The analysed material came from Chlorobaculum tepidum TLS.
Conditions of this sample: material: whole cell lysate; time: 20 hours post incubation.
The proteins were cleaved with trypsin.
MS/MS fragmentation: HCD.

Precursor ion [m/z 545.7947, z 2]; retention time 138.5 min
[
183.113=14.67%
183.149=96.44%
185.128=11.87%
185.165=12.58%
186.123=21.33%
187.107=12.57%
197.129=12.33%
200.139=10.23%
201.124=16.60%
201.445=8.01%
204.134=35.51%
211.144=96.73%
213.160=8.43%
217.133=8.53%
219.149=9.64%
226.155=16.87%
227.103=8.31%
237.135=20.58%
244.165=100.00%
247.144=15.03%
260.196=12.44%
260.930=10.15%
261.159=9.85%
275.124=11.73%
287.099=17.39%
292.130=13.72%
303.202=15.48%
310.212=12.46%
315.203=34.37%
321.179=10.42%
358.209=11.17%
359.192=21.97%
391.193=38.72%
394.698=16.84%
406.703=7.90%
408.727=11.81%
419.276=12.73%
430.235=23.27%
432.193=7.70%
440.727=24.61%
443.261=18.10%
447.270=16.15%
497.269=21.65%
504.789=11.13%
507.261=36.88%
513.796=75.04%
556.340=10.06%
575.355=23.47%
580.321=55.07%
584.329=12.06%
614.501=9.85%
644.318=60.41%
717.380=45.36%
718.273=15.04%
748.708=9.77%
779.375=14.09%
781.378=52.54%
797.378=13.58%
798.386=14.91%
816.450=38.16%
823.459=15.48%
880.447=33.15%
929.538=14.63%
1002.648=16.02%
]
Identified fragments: a2 (183.149), y2-H2O (186.123), y2-NH3 (187.107), y2 (204.134), b2 (211.144), y3 (303.202), b3 (310.212), b6^2 (321.179), y7-CH4SO^2 (359.192), y7^2 (391.193), b7^2 (394.698), y8-CH4SO^2 (408.727), a4 (419.276), y8^2 (440.727), y5-CH4SO (443.261), b4 (447.270), y9^2 (497.269), y5 (507.261), p-CH4SO^2 (513.796), y6-CH4SO (580.321), b5 (584.329), y6 (644.318), y7-CH4SO (717.380), y7 (781.378), y8-CH4SO (816.450), b8-CH4SO (823.459), y8 (880.447)
Candidates: {"PLVHHGM[Oxidation]VGK": 0.99}
Modifications: oxidation on M7
Chemical formula: C48H79N15O12S
Theoretical neutral mass: 1089.5753 Da
Precursor error: -0.4 ppm
Share of listed intensity explained: 61%
Backbone bonds with an ion: 8 of 9
Protein match: Bacteriochlorophyll a protein (fmoA, Q46393)
Residues: 294-303
Termini: one end was not made by the enzyme